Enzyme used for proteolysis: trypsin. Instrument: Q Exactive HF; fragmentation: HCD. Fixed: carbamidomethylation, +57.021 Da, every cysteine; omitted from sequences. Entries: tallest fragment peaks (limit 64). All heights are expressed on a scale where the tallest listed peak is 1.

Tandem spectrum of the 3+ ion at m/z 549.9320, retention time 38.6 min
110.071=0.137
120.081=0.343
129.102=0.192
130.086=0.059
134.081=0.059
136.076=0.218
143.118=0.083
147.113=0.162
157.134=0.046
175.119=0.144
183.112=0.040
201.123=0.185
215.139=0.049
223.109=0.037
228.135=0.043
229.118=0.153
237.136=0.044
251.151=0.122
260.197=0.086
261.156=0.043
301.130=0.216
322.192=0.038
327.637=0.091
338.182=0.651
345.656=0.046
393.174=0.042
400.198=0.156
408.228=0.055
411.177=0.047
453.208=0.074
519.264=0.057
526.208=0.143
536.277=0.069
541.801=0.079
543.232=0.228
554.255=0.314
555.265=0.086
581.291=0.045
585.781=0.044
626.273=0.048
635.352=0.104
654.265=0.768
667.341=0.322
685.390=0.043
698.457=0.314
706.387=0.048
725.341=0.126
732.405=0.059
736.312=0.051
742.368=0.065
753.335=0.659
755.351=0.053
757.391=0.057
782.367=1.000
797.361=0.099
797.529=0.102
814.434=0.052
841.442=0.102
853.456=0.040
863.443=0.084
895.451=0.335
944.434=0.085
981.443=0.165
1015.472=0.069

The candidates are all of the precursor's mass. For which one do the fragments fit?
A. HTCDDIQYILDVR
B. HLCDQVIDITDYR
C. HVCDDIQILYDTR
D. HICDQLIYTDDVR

Answer: B (HLCDQVIDITDYR).

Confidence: very high, 99%
Peak labels:
* 110.071 = H immonium
* 136.076 = Y immonium
* 175.119 = y1+
* 201.123 = int ID-CO
* 215.139 = int IT
* 228.135 = int QV
* 229.118 = int ID
* 251.151 = b2+
* 327.637 = b5++
* 338.182 = y2+
* 393.174 = b3-H2O+
* 411.177 = b3+
* 453.208 = y3+
* 526.208 = b4+
* 554.255 = y4+
* 626.273 = a5+
* 654.265 = b5+
* 667.341 = y5+
* 725.341 = a6+
* 736.312 = b6-NH3+
* 753.335 = b6+
* 782.367 = y6+
* 895.451 = y7+
* 981.443 = b8+